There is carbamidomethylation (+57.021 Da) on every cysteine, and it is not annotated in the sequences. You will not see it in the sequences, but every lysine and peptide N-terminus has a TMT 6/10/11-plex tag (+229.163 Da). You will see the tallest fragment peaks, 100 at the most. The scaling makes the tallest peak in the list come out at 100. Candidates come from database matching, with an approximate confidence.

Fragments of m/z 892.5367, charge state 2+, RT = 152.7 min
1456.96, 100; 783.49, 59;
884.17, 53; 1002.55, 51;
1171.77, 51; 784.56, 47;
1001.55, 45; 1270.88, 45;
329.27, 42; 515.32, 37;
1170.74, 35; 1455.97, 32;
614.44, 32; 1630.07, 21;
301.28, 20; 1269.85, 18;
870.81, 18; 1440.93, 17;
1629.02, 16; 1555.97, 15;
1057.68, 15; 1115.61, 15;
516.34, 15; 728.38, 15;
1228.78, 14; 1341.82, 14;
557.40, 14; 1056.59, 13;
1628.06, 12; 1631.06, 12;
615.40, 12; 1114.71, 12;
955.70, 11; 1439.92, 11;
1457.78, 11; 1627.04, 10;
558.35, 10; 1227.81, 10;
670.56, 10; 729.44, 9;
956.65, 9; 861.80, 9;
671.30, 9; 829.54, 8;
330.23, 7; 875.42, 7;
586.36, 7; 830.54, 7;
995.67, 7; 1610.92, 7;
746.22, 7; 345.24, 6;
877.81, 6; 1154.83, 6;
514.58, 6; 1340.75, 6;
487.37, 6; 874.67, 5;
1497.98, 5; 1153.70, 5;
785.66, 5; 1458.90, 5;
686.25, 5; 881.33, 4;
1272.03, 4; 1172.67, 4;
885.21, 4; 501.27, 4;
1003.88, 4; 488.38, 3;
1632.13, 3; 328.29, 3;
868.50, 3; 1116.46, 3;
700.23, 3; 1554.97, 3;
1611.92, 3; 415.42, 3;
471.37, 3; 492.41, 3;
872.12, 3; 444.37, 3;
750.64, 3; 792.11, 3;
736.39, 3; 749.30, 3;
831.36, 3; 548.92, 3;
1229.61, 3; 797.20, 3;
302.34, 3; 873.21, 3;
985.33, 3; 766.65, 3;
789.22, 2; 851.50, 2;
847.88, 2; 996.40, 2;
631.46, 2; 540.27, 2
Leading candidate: VWVNTGDIILVGLR
Match probability: 99%
Formula: C80[13C]4H139N20[15N]O21 | Calculated mass: 1783.0559 Da | Mass error: +1.7 ppm | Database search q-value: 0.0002 | Taxon: Paratrimastix pyriformis | Observed mass: 1783.059 Da | Residues the ladder does not order: G6-D7, G12-R14
Labelled peaks:
- 345.24: y3+
- 444.37: y4+
- 557.40: y5+
- 670.56: y6+
- 783.49: y7+
- 955.70: y9+
- 1056.59: y10+
- 1170.74: y11+
- 1269.85: y12+
- 1455.97: y13+
- 329.27: b1+
- 515.32: b2+
- 614.44: b3+
- 728.38: b4+
- 829.54: b5+
- 1001.55: b7+
- 1114.71: b8+
- 1227.81: b9+
- 1340.75: b10+
- 1439.92: b11+
- 328.29: y3-NH3+
- 766.65: y7-NH3+
- 1153.70: y11-NH3+
- 868.50: b6-H2O+
- 301.28: a1+
- 487.37: a2+
- 516.34: b2+ M+1
- 615.40: b3+ M+1

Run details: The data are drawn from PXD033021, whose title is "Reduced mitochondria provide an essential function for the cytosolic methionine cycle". The material is from Paratrimastix pyriformis. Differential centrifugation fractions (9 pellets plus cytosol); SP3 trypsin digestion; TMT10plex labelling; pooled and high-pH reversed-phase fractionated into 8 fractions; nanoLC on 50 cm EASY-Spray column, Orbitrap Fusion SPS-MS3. The sample: material: cells; tmt channels: differential centrifugation subcellular fractions (LOPIT). Enzyme used for proteolysis: trypsin. Acquired on Orbitrap Fusion with CID. Fragment masses are of low resolution, good to about 0.5 m/z.